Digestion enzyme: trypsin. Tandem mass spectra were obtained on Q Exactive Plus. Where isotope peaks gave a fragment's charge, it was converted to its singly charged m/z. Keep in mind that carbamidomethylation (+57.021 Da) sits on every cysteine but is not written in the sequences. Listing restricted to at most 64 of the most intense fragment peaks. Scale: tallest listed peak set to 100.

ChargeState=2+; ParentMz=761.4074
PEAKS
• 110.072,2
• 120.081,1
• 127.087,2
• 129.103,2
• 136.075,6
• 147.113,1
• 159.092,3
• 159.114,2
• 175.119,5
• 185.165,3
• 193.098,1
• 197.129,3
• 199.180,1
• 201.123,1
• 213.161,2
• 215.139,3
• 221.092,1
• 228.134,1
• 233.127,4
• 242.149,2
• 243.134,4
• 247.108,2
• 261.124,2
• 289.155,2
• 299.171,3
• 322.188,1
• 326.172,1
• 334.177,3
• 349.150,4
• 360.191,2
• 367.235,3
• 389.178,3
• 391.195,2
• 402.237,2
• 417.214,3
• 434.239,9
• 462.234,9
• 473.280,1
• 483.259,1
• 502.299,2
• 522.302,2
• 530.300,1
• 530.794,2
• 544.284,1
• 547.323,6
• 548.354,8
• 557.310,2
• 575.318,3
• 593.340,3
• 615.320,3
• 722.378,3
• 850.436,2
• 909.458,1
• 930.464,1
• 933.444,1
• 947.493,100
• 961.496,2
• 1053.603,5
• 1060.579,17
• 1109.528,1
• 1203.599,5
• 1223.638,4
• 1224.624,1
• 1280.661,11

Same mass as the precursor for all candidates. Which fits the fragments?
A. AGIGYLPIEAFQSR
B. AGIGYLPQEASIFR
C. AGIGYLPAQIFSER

B. Totals of matched b and y ions: 11 for A, 15 for B and 12 for C.

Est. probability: 0.99
Marked peaks:
imm(F): 120.081
imm(Y): 136.075
y1: 175.119
int GY-CO: 193.098
int SI: 201.123
int GY: 221.092
int GIG: 228.134
b3: 242.149
b4: 299.171
y2: 322.188
int IGY: 334.177
int GIGY: 391.195
y7-NH3++: 417.214
a5: 434.239
b5: 462.234
y4: 522.302
y9++: 530.794
a6: 547.323
b6-H2O: 557.310
b6: 575.318
y5: 593.340
y6: 722.378
y7: 850.436
y8-NH3: 930.464
y8: 947.493
y9: 1060.579
y10: 1223.638
y11: 1280.661